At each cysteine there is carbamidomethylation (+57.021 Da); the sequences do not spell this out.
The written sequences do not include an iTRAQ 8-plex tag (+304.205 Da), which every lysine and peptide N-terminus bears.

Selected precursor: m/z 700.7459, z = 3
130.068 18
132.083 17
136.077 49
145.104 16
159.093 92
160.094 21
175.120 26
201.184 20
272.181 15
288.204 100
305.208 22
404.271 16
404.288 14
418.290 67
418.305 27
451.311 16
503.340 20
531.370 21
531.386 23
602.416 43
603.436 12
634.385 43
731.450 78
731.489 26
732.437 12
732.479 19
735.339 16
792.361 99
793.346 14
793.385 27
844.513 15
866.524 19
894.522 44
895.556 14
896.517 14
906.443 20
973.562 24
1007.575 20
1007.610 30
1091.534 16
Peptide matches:
#1 VVMPLEVLLTSYK (75%)
#2 other (25%)
Measured neutral mass: 2099.216 Da
Fragment assignments:
y1	451.311
b1	404.288
b2	503.340
b3	634.385
b4	731.450
b5	844.513
b6	973.562
imm(Y)	136.077
cleaved tag	305.208
Probably mixed in: IIAEYIWIGGSGMDIR, 3+, precursor 700.04. Ions: y1 175.120, b3 602.416, y7 735.339, y8 792.361, b5 894.522

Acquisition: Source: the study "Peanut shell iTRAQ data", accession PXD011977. The sample derives from Arachis hypogaea. Experimental condition: run type: fraction series; material: shell; extract: high-pH reversed-phase peptide fraction; itraq channels: mixed treatment conditions. Proteins were subjected to digestion with trypsin. Acquisition instrument: TripleTOF 5600.